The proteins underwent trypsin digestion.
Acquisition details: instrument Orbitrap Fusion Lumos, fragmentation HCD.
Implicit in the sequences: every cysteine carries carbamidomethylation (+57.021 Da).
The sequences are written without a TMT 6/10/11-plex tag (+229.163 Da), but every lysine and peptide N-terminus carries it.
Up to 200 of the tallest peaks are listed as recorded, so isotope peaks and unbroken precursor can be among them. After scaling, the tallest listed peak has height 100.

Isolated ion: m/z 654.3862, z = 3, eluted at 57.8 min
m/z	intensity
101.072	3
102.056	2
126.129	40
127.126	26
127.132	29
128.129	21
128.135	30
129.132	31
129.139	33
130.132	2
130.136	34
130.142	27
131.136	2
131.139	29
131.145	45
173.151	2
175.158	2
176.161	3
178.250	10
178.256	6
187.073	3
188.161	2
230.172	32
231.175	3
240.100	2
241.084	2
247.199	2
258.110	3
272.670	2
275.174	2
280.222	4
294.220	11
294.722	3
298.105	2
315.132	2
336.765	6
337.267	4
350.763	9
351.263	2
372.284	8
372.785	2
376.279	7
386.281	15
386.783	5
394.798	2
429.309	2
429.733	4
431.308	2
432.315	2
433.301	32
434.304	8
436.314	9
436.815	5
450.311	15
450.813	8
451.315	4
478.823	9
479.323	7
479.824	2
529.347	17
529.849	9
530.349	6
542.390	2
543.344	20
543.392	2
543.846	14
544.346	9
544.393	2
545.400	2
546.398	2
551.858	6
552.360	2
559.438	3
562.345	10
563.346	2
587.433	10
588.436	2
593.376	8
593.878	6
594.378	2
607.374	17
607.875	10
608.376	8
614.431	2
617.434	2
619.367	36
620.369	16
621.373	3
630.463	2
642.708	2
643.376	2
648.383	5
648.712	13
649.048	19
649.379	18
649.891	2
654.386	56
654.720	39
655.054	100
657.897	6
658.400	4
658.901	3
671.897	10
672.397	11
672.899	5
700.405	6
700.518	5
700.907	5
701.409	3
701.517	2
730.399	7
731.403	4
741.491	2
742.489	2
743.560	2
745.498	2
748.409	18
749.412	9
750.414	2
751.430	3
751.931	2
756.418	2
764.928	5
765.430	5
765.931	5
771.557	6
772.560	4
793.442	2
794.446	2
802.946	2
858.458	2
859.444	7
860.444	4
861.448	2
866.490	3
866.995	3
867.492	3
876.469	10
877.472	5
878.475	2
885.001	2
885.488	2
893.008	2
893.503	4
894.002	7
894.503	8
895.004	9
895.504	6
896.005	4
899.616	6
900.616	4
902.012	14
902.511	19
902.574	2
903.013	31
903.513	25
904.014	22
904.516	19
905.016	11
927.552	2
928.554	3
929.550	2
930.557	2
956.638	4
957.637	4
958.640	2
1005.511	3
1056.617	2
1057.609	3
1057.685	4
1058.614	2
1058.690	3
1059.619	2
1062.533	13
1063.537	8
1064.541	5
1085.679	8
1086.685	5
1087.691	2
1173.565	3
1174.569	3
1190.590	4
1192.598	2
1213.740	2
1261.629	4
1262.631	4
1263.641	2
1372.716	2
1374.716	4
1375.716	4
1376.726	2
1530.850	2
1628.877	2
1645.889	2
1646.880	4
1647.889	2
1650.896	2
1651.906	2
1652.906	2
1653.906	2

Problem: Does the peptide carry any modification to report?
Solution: No, there is none to report.

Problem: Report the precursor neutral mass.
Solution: 1960.137 Da, calculated as (m/z − 1.00728) × 3.

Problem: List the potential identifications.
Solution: KLAQGEQEGEGK - secure

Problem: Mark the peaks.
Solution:
- 376.279: y1
- 433.301: y2
- 562.345: y3
- 619.367: y4
- 748.409: y5
- 876.469: y6
- 1005.511: y7
- 1062.533: y8
- 1190.590: y9
- 1261.629: y10
- 1374.716: y11
- 587.433: b1
- 294.220: b1²⁺
- 700.518: b2
- 350.763: b2²⁺
- 771.557: b3
- 386.281: b3²⁺
- 899.616: b4
- 450.311: b4²⁺
- 956.638: b5
- 478.823: b5²⁺
- 1085.679: b6
- 543.344: b6²⁺
- 1213.740: b7
- 607.374: b7²⁺
- 671.897: b8²⁺
- 700.405: b9²⁺
- 764.928: b10²⁺
- 793.442: b11²⁺
- 272.670: y3-H2O²⁺
- 730.399: y5-H2O
- 858.458: y6-H2O
- 859.444: y6-NH3
- 429.733: y6-H2O²⁺
- 1173.565: y9-NH3
- 756.418: b10-NH3²⁺
- 559.438: a1
- 743.560: a3
- 1057.685: a6
- 648.383: precursor-H2O³⁺
- 648.712: precursor-NH3³⁺
- 654.386: precursor³⁺
- 187.073: internal GE
- 240.100: internal EQ-H2O
- 258.110: internal EQ
- 315.132: internal QGE
- 101.072: imm(Q)
- 102.056: imm(E)
- 230.172: cleaved tag
- 126.129: tag reporter
- 127.126: tag reporter
- 127.132: tag reporter
- 128.129: tag reporter
- 128.135: tag reporter
- 129.132: tag reporter
- 129.139: tag reporter
- 130.132: tag reporter
- 130.136: tag reporter
- 130.142: tag reporter
- 131.136: tag reporter
- 131.139: tag reporter
- 131.145: tag reporter
- 231.175: cleaved tag iso1
- 294.722: b1²⁺ iso1
- 351.263: b2²⁺ iso1
- 386.783: b3²⁺ iso1
- 434.304: y2 iso1
- 450.813: b4²⁺ iso1
- 451.315: b4²⁺ iso2
- 479.323: b5²⁺ iso1
- 479.824: b5²⁺ iso2
- 543.846: b6²⁺ iso1
- 544.346: b6²⁺ iso2
- 563.346: y3 iso1
- 588.436: b1 iso1
- 607.875: b7²⁺ iso1
- 608.376: b7²⁺ iso2
- 620.369: y4 iso1
- 621.373: y4 iso2
- 649.048: precursor-NH3³⁺ iso1
- 649.379: precursor-NH3³⁺ iso2
- 654.720: precursor³⁺ iso1
- 672.397: b8²⁺ iso1
- 672.899: b8²⁺ iso2
- 700.907: b9²⁺ iso1
- 701.409: b9²⁺ iso2
- 701.517: b2 iso1
- 731.403: y5-H2O iso1
- 749.412: y5 iso1
- 750.414: y5 iso2
- 765.430: b10²⁺ iso1
- 765.931: b10²⁺ iso2
- 772.560: b3 iso1
- 860.444: y6-NH3 iso1
- 861.448: y6-NH3 iso2
- 877.472: y6 iso1
- 878.475: y6 iso2
- 900.616: b4 iso1
- 957.637: b5 iso1
- 958.640: b5 iso2
- 1058.690: a6 iso1
- 1063.537: y8 iso1
- 1064.541: y8 iso2
- 1086.685: b6 iso1
- 1087.691: b6 iso2
- 1174.569: y9-NH3 iso1
- 1262.631: y10 iso1
- 1263.641: y10 iso2
- 1375.716: y11 iso1
- 1376.726: y11 iso2

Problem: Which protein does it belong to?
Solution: Histidine--tRNA ligase (hisS, B8FQR7), residues 315 to 326.